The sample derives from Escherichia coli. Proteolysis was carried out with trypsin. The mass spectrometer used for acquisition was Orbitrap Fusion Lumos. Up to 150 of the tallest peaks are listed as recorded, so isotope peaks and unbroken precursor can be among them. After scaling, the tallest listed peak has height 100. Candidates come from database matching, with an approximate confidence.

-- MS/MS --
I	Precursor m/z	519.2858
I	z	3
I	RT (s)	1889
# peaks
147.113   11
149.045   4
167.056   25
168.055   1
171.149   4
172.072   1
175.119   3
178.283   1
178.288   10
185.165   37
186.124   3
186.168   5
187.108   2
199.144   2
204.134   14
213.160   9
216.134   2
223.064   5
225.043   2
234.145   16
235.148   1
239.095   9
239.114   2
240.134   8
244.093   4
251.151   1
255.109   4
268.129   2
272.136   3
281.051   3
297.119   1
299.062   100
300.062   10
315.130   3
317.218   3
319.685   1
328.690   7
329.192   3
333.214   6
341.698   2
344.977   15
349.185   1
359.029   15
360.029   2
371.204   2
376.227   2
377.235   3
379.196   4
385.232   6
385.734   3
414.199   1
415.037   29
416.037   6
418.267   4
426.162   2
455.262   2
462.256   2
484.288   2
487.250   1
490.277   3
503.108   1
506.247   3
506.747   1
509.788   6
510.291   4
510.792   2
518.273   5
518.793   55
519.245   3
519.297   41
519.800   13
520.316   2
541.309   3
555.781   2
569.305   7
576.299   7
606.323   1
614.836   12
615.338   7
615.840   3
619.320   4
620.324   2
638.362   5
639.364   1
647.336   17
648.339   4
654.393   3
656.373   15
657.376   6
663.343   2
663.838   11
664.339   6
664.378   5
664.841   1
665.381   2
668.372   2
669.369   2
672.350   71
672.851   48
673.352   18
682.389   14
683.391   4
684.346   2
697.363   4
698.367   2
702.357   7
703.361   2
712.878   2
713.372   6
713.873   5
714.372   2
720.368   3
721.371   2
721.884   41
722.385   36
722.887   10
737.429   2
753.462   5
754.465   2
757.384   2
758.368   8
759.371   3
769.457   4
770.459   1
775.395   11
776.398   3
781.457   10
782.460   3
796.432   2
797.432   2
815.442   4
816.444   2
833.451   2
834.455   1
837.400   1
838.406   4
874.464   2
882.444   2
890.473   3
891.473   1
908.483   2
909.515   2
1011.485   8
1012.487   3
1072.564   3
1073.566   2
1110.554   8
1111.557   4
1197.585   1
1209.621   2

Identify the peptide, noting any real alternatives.
1) LVDRPTVQANEVSK 0.99

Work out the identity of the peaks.
147.11 = y1+, 185.17 = a2+, 186.17 = a2+ iso1, 187.11 = int(VS), 213.16 = b2+, 216.13 = y2-H2O+, 234.15 = y2+, 235.15 = y2+ iso1, 244.09 = int(NE), 272.14 = int(DR), 297.12 = int(ANE-H2O), 315.13 = int(ANE), 333.21 = y3+, 341.70 = b6++, 371.20 = int(VDR), 379.20 = y7-H2O++, 414.20 = int(ANEV), 455.26 = b8++, 462.26 = y4+, 484.29 = b4+, 576.30 = y5+, 606.32 = y11-NH3++, 614.84 = y11++, 615.34 = y11++ iso1, 615.84 = y11++ iso2, 647.34 = y6+, 648.34 = y6+ iso1, 654.39 = a6+, 663.34 = y12-H2O++, 663.84 = y12-NH3++, 664.34 = y12-NH3++ iso1, 664.38 = b6-H2O+, 664.84 = y12-NH3++ iso2, 665.38 = b6-H2O+ iso1, 672.35 = y12++, 672.85 = y12++ iso1, 673.35 = y12++ iso2, 682.39 = b6+, 683.39 = b6+ iso1, 712.88 = y13-H2O++, 713.37 = y13-NH3++, 713.87 = y13-NH3++ iso1, 714.37 = y13-NH3++ iso2, 721.88 = y13++, 722.39 = y13++ iso1, 722.89 = y13++ iso2, 753.46 = a7+, 754.47 = a7+ iso1, 757.38 = y7-H2O+, 758.37 = y7-NH3+, 759.37 = y7-NH3+ iso1, 775.40 = y7+, 776.40 = y7+ iso1, 781.46 = b7+, 782.46 = b7+ iso1, 874.46 = y8+, 909.52 = b8+, 1072.56 = y10+, 1073.57 = y10+ iso1